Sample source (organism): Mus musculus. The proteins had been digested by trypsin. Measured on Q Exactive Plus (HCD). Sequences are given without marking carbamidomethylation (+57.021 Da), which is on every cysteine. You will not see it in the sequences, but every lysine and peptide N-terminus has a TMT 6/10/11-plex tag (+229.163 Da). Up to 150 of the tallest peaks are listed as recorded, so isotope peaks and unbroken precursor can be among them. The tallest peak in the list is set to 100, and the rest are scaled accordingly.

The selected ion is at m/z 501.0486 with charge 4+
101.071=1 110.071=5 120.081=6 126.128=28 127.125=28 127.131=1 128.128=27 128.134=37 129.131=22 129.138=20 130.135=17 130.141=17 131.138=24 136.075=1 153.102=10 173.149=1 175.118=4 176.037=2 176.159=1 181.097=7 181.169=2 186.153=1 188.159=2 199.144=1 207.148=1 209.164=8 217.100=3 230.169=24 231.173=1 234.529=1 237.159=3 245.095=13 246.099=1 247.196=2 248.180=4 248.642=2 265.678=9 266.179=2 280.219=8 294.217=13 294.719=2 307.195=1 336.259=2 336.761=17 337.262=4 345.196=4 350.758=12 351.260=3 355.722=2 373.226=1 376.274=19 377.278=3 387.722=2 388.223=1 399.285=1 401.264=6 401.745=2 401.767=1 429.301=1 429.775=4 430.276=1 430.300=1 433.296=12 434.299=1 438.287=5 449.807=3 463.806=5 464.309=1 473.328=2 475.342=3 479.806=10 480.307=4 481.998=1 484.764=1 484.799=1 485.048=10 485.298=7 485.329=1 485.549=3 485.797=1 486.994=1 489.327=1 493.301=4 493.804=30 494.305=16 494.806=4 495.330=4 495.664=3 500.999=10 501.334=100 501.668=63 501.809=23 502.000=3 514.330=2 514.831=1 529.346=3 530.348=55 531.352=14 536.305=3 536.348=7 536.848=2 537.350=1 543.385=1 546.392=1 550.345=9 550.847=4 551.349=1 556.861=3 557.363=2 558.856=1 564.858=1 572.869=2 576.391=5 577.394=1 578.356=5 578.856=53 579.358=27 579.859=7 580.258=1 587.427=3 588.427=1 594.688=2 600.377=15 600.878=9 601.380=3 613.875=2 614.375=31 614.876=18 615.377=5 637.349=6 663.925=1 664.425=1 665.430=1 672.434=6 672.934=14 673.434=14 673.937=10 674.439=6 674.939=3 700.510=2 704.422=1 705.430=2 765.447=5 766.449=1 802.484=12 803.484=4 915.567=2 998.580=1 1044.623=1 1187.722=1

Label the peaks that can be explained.
101.071 imm. Q; 126.128 tag reporter; 127.125 tag reporter; 127.131 tag reporter; 128.128 tag reporter; 128.134 tag reporter; 129.131 tag reporter; 129.138 tag reporter; 130.135 tag reporter; 130.141 tag reporter; 131.138 tag reporter; 217.100 int PM[Oxidation]-CO; 230.169 tag ion; 231.173 tag ion isotope; 245.095 int PM[Oxidation]; 246.099 int PM[Oxidation] isotope; 265.678 y3(2+); 266.179 y3(2+) isotope; 345.196 b1; 355.722 y5-CH4SO(2+); 376.274 y1; 377.278 y1 isotope; 387.722 y5(2+); 388.223 y5(2+) isotope; 401.264 b3(2+); 401.767 b3(2+) isotope; 429.775 b4(2+); 430.276 b4(2+) isotope; 433.296 y2; 434.299 y2 isotope; 484.799 b5-H2O(2+); 485.048 precursor-CH4SO(4+); 485.298 precursor-CH4SO(4+) isotope; 485.549 precursor-CH4SO(4+) 2nd isotope; 485.797 precursor-CH4SO(4+) 3rd isotope; 493.804 b5(2+); 494.305 b5(2+) isotope; 494.806 b5(2+) 2nd isotope; 530.348 y3; 531.352 y3 isotope; 550.345 b6(2+); 550.847 b6(2+) isotope; 551.349 b6(2+) 2nd isotope; 578.856 b7(2+); 579.358 b7(2+) isotope; 579.859 b7(2+) 2nd isotope; 614.375 b8(2+); 614.876 b8(2+) isotope; 615.377 b8(2+) 2nd isotope

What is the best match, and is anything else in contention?
DVKGQIGAPM[Oxidation]PGK - confident

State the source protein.
Pyruvate carboxylase, mitochondrial (Pc, Q05920), residues 1107 to 1119 (shared; other genes: 1).

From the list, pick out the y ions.
y1, y2, y3 and y5.

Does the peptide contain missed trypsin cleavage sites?
Yes, 1: after K3.